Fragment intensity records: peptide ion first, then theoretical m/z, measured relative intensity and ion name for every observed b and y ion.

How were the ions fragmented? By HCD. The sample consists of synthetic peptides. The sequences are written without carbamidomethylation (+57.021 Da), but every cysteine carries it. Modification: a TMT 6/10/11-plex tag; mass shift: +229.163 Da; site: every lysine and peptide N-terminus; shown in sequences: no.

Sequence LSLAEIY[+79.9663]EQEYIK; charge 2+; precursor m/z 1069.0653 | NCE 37
343.254	490	b1
376.276	999	y1
430.286	569	b2
489.360	320	y2
543.370	380	b3
614.407	410	b4
652.423	400	y3
743.450	659	b5
781.466	150	y4
856.534	350	b6
909.524	150	y5
1038.567	110	y6
1099.564	90	b7
1228.606	80	b8
1281.597	90	y7
1356.665	90	b9
1394.681	50	y8
1485.708	90	b10
1594.760	50	y10
1648.771	60	b11

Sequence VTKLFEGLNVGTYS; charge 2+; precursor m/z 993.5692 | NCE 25
269.113	50	y2
329.239	60	b1
370.161	20	y3
427.182	30	y4
430.286	20	b2
526.251	60	y5
617.384	20	b7^2
640.294	70	y6
673.926	110	b8^2
730.948	350	b9^2
780.482	999	b10^2
787.544	30	b3
808.992	310	b11^2
810.399	40	y8
859.516	739	b12^2
900.628	50	b4
939.442	20	y9
941.048	589	b13^2
1047.697	40	b5
1086.510	10	y10
1176.739	70	b6
1346.845	40	b8
1460.888	20	b9

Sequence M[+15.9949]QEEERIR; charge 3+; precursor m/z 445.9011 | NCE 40
175.119	679	y1
222.656	280	y3^2
287.177	999	y4^2
288.203	310	y2
351.698	280	y5^2
377.206	100	b1
416.220	80	y6^2
444.304	60	y3
480.249	270	y7^2
505.264	50	b2
634.307	20	b3
702.389	50	y5
831.432	30	y6
959.490	30	y7

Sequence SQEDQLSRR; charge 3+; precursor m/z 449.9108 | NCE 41
175.119	999	y1
266.172	130	y4^2
317.202	330	b1
330.201	480	y5^2
387.714	170	y6^2
418.252	170	y3
445.261	599	b2
531.336	90	y4
574.303	260	b3
689.330	659	b4

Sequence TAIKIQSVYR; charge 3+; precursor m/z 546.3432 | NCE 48
175.119	999	y1
331.218	380	b1
338.182	130	y2
402.255	559	b2
436.802	779	b4^2
437.251	40	y3
493.344	210	b5^2
515.339	300	b3
524.283	110	y4
557.373	240	b6^2
561.845	20	y7^2
600.889	90	b7^2
652.341	80	y5
653.906	20	y9^2
765.425	70	y6
872.597	10	b4
1122.683	20	y7

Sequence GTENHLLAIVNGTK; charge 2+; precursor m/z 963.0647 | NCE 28
376.276	470	y1
477.323	140	y2
517.282	420	b3
534.345	430	y3
631.325	260	b4
648.388	699	y4
747.456	889	y5
768.384	749	b5
860.540	450	y6
881.468	869	b6
931.577	889	y7
994.552	999	b7
1044.661	859	y8
1065.589	579	b8
1157.745	549	y9
1178.673	559	b9
1277.741	559	b10
1294.804	170	y10
1391.784	240	b11
1408.847	240	y11

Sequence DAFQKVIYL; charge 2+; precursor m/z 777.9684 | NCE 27
295.165	20	y2
345.197	80	b1
416.234	40	b2
524.813	80	b5^2
563.303	40	b3
574.347	360	b6^2
630.889	999	b7^2
691.361	30	b4
712.421	609	b8^2
864.576	30	y5
992.634	20	y6
1139.703	20	y7
1210.740	30	y8
1260.772	10	b7

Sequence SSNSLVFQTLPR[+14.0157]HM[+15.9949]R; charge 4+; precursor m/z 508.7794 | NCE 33
175.119	60	y1
317.202	20	b1
363.695	20	y5^2
404.234	60	b2
405.885	30	y9^3
420.237	30	y6^2
459.213	10	y3
470.761	280	y7^2
518.277	290	b3
534.790	370	y8^2
605.309	989	b4
608.324	999	y9^2
657.859	629	y10^2
714.401	50	y11^2
718.393	500	b5
726.383	20	y5
757.917	10	y12^2
817.462	140	b6

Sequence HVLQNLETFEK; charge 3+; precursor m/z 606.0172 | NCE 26
290.194	20	b3^2
326.697	60	y3^2
354.224	230	b4^2
367.229	50	b1
376.276	270	y1
377.221	50	y4^2
411.245	999	b5^2
441.742	10	y5^2
466.298	100	b2
467.787	529	b6^2
505.318	559	y2
532.309	440	b7^2
579.382	200	b3
582.832	180	b8^2
652.387	450	y3
656.367	10	b9^2
707.440	160	b4
720.888	20	b10^2
753.434	629	y4
821.483	170	b5
882.477	380	y5
934.567	90	b6
995.561	40	y6
1063.610	110	b7
1109.604	30	y7
1164.657	20	b8

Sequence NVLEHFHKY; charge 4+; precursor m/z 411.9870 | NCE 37
182.081	20	y1
338.703	80	y3^2
344.213	999	b1
411.737	50	b5^2
412.237	80	y4^2
443.282	639	b2
480.766	50	y5^2
539.339	440	y2
545.288	30	y6^2
556.366	100	b3
601.830	20	y7^2
676.398	350	y3
685.408	160	b4
822.467	40	b5
823.466	200	y4
969.536	10	b6

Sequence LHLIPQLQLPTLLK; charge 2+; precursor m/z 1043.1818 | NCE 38
343.254	390	b1
376.276	320	y1
480.313	869	b2
489.360	150	y2
522.842	10	b7^2
586.871	30	b8^2
593.397	999	b3
602.444	80	y3
643.413	20	b9^2
703.492	20	y4
706.481	559	b4
800.544	480	y5
913.628	90	y6
931.593	20	b6
1041.687	40	y7
1044.677	20	b7
1154.771	30	y8
1172.735	30	b8
1285.819	20	b9
1379.882	190	y10
1492.966	10	y11

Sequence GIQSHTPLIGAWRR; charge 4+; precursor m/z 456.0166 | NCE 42
175.119	999	y1
287.192	430	b1
294.672	20	y4^2
323.183	70	y5^2
331.220	50	y2
376.716	80	b5^2
379.725	160	y6^2
400.276	749	b2
427.240	110	b6^2
436.267	140	y7^2
484.793	470	y8^2
517.299	40	y3
528.334	759	b3
532.309	40	b8^2
535.317	90	y9^2
615.366	480	b4
617.361	30	b10^2
645.358	140	y5
647.362	20	y11^2
758.442	70	y6
871.526	40	y7
968.579	20	y8

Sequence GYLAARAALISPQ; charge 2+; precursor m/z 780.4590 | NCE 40
147.076	370	y1
244.129	999	y2
287.192	140	b1
331.161	170	y3
431.261	120	b6^2
450.255	190	b2
466.779	50	b7^2
502.298	180	b8^2
558.840	280	b9^2
563.339	170	b3
615.382	120	b10^2
634.376	240	b4
658.898	130	b11^2
705.413	130	b5
707.424	40	b12^2
855.505	20	y8
861.514	30	b6
926.542	30	y9
932.552	30	b7
997.579	50	y10
1003.589	50	b8
1110.663	60	y11
1116.673	120	b9
1229.757	60	b10
1273.726	70	y12
1316.789	50	b11